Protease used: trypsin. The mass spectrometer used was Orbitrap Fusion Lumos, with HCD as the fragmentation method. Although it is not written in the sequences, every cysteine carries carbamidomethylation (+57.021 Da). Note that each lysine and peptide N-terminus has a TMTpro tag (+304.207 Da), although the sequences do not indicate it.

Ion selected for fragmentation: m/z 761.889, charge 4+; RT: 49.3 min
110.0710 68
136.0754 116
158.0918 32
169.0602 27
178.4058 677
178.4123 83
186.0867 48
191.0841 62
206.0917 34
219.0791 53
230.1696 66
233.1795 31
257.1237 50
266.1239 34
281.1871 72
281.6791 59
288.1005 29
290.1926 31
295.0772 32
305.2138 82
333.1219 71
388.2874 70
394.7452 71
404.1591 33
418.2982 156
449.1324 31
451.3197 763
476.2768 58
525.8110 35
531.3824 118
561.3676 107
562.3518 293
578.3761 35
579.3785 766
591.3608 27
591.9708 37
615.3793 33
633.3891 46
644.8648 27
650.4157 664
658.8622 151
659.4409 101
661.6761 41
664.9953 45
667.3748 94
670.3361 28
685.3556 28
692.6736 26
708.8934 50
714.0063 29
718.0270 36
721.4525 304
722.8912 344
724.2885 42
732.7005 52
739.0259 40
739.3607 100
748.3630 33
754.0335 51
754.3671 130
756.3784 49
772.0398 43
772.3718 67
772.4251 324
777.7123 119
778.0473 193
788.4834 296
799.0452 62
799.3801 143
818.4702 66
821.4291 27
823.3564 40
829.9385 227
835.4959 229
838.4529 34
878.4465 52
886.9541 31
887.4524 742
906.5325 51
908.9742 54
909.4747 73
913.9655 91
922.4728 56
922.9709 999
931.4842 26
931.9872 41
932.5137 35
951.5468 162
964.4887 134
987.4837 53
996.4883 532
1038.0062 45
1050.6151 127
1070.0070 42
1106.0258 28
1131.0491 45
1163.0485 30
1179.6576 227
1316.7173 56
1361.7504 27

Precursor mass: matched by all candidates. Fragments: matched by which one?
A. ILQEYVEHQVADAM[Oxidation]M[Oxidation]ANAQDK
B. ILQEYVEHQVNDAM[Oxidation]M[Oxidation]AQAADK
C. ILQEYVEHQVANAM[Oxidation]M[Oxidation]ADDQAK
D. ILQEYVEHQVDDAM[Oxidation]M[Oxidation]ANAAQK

ILQEYVEHQVDDAM[Oxidation]M[Oxidation]ANAAQK, labeled D. b and y ions that find a matching peak: 12 for A, 14 for B, 13 for C and 23 for D.

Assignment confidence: 0.99
Labelled peaks: 110.0710 [imm. H] | 136.0754 [imm. Y] | 158.0918 [internal-AN-28] | 186.0867 [internal-AN] | 191.0841 [internal-AM[Oxidation]-28] | 219.0791 [internal-AM[Oxidation]] | 257.1237 [internal-ANA] | 266.1239 [internal-HQ] | 281.6791 [y2-17(2+)] | 290.1926 [y2(2+)] | 295.0772 [internal-M[Oxidation]M[Oxidation]] | 305.2138 [cleaved tag] | 333.1219 [internal-M[Oxidation]AN] | 404.1591 [internal-M[Oxidation]ANA] | 418.2982 [b1] | 449.1324 [internal-DDAM[Oxidation]] | 451.3197 [y1] | 531.3824 [b2] | 561.3676 [y2-18] | 562.3518 [y2-17] | 579.3785 [y2] | 633.3891 [y3-17] | 650.4157 [y3] | 658.8622 [b8(2+)] | 659.4409 [b3] | 721.4525 [y4] | 722.8912 [b9(2+)] | 772.4251 [b10(2+)] | 788.4834 [b4] | 818.4702 [y5-17] | 821.4291 [b11-17(2+)] | 829.9385 [b11(2+)] | 835.4959 [y5] | 878.4465 [b12-18(2+)] | 887.4524 [b12(2+)] | 906.5325 [y6] | 913.9655 [b13-18(2+)] | 922.9709 [b13(2+)] | 951.5468 [b5] | 987.4837 [b14-18(2+)] | 996.4883 [b14(2+)] | 1050.6151 [b6] | 1070.0070 [b15(2+)] | 1179.6576 [b7] | 1316.7173 [b8]